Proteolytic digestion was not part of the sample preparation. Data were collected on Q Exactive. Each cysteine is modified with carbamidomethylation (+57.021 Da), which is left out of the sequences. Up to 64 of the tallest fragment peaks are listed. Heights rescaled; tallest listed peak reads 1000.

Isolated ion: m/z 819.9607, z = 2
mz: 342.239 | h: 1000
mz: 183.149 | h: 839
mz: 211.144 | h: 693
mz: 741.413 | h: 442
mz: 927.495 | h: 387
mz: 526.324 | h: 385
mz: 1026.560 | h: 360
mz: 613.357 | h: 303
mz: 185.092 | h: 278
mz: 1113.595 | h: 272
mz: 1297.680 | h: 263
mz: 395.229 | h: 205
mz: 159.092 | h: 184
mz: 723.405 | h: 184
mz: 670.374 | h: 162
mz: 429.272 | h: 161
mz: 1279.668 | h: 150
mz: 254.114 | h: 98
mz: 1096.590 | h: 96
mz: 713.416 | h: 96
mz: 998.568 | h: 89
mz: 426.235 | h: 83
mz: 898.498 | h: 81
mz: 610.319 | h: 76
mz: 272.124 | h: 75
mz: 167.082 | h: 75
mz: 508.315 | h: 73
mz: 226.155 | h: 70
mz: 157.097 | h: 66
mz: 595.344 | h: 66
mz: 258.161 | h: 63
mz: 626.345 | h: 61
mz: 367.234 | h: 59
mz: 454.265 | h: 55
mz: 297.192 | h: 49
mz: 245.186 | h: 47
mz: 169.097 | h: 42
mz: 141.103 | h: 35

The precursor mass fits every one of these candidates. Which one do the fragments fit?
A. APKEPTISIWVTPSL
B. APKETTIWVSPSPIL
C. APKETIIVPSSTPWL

Answer: B (APKETTIWVSPSPIL). Matched ions (b and y): 3 for A, 14 for B and 3 for C.

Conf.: 0.99
Matched peaks: y2 at 245.186, y3 at 342.239, y4 at 429.272, y5 at 526.324, y6 at 613.357, y8 at 898.498, b2 at 169.097, b3 at 297.192, b4 at 426.235, b7 at 741.413, b8 at 927.495, b9 at 1026.560, b10 at 1113.595, b12 at 1297.680, y5-H2O at 508.315, y6-H2O at 595.344, b6-H2O at 610.319, b7-H2O at 723.405, b12-H2O at 1279.668, a2 at 141.103, a7 at 713.416, a9 at 998.568, int SP-CO at 157.097, int SP-H2O at 167.082, int PI-CO at 183.149, int SP at 185.092, int PI at 211.144, int PK at 226.155, int SPS-H2O at 254.114, int SPS at 272.124, int PSPI at 395.229, int PKETTI at 670.374, W immonium at 159.092